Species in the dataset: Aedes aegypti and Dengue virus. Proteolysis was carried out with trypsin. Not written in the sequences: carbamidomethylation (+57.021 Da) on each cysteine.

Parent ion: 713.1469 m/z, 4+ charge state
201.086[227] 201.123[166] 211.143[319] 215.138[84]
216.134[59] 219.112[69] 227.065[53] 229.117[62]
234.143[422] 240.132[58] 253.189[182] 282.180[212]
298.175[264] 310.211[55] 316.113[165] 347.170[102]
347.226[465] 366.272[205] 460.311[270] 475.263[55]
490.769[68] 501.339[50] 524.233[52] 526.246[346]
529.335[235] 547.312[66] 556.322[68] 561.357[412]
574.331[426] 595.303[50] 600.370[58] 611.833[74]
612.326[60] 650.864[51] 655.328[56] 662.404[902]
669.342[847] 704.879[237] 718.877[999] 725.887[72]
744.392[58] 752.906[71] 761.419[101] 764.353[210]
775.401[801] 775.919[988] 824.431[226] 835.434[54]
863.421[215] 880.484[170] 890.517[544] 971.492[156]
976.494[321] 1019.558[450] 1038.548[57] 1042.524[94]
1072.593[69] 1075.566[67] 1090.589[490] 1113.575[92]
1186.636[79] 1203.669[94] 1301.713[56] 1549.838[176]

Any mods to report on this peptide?
None.

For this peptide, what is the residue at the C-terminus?
K, that is, lysine.

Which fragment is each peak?
y2 at 234.14; y3 at 347.23; y4 at 460.31; y5 at 561.36; y6 at 662.40; y8 at 890.52; y9 at 1019.56; y10 at 1090.59; y11 at 1203.67; y12 2+ at 650.86; b2 at 219.11; b3 at 347.17; b4 at 475.26; b5 at 574.33; b9 2+ at 490.77; b10 2+ at 547.31; b11 2+ at 611.83; b12 2+ at 669.34; b13 2+ at 718.88; b14 at 1549.84; b16 2+ at 880.48; y2-H2O at 216.13; y10-H2O at 1072.59; y11-NH3 at 1186.64; b5-H2O at 556.32; internal AE at 201.09; internal LS at 201.12; internal LP at 211.14; internal IT at 215.14; internal DI at 229.12; internal PLA at 282.18; internal VPT at 298.18; internal VLP at 310.21; internal AED at 316.11; internal PLAED at 526.25

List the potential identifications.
{"FAQKVPTAHLEDVLPLAEDITTILSK": "99%"}

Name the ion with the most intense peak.
Peak m/z 718.877 -> b13 2+: the first 13 residues (FAQKVPTAHLEDV), charge 2+.